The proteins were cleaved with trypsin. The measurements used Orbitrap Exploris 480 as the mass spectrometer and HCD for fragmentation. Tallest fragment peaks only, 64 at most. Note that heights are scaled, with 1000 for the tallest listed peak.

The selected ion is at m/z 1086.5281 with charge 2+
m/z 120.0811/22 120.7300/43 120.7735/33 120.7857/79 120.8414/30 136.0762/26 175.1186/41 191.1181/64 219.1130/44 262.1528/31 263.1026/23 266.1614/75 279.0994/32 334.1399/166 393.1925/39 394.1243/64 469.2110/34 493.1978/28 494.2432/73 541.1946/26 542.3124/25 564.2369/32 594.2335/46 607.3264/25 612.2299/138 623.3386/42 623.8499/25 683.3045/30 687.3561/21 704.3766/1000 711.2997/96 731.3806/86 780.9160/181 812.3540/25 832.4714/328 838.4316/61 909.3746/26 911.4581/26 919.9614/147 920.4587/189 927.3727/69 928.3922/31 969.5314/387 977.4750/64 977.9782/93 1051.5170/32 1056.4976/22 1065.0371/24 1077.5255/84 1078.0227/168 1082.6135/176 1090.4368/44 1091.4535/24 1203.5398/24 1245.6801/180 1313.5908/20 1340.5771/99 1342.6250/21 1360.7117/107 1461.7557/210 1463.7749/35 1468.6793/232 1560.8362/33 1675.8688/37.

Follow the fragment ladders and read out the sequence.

The precursor is at m/z 1086.5281, its charge is 2+, and its neutral mass is 2171.042 Da.

y series from the C-terminal end, starting value H2O + H+ (19.018):
y1 175.1186: +156.1008 = R
y2 262.1528: +87.0342 = S
y3 393.1925: +131.0397 = M
y4 494.2432: +101.0507 = T
y5 607.3264: +113.0832 = L/I
y6 704.3766: +97.0502 = P
y7 832.4714: +128.0948 = K
y8 969.5314: +137.0600 = H
y9 1082.6135: +113.0821 = L/I
y10 1245.6801: +163.0666 = Y
y11 1360.7117: +115.0316 = D
y12 1461.7557: +101.0440 = T
y13 1560.8362: +99.0805 = V
y14 1675.8688: +115.0326 = D
Interval from the last y ion to the full peptide (MH+): 496.18 = a gap, not read here

b ions in order from the N-terminus, measured from a proton (1.007):
b2 219.1130: +218.1057 = a gap consistent with A + F
b3 334.1399: +115.0269 = D
b5 612.2299: +278.0900 = a gap consistent with D + Y, or F + M, or M + M(+15.99)
b6 711.2997: +99.0698 = V
b7 812.3540: +101.0543 = T
b8 927.3727: +115.0187 = D
b9 1090.4368: +163.0641 = Y
b10 1203.5398: +113.1030 = L/I
b12 1468.6793: +265.1395 = a gap consistent with H + K

Between the cleavages of b 334.1399 and y 1675.8688, by the precursor mass: 163.05 = Y

The steps fix [gap 218.1057]DYDVTDYLHKPLTMSR, where a mass stands for residues that they leave open. L is written for L/I.

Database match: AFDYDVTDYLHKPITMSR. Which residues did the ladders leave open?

218.1057: AF, 218.106 by calculation
Peptide mass: 2171.036 Da (calculated).

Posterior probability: 99%
Fragment annotation:
- F immonium, 120.0811
- Y immonium, 136.0762
- y1, 175.1186
- a2, 191.1181
- b2, 219.1130
- y2, 262.1528
- FD internal, 263.1026
- HK internal, 266.1614
- DY internal, 279.0994
- b3, 334.1399
- y3, 393.1925
- DYD internal, 394.1243
- DYDV internal, 493.1978
- y4, 494.2432
- FDYD internal, 541.1946
- YLHK internal, 542.3124
- y5, 607.3264
- b5, 612.2299
- y10(2+), 623.3386
- a6, 683.3045
- y6-NH3, 687.3561
- y6, 704.3766
- b6, 711.2997
- y12(2+), 731.3806
- y13(2+), 780.9160
- b7, 812.3540
- y7, 832.4714
- y14(2+), 838.4316
- b8-H2O, 909.3746
- y15-NH3(2+), 911.4581
- y15(2+), 919.9614
- y15(2+) iso1, 920.4587
- b8, 927.3727
- y8, 969.5314
- y16(2+), 977.4750
- y16(2+) iso1, 977.9782
- parent-H2O(2+), 1077.5255
- parent-NH3(2+), 1078.0227
- y9, 1082.6135
- b9, 1090.4368
- b10, 1203.5398
- y10, 1245.6801
- b11, 1340.5771
- y11, 1360.7117
- y12, 1461.7557
- b12, 1468.6793
- y13, 1560.8362
- y14, 1675.8688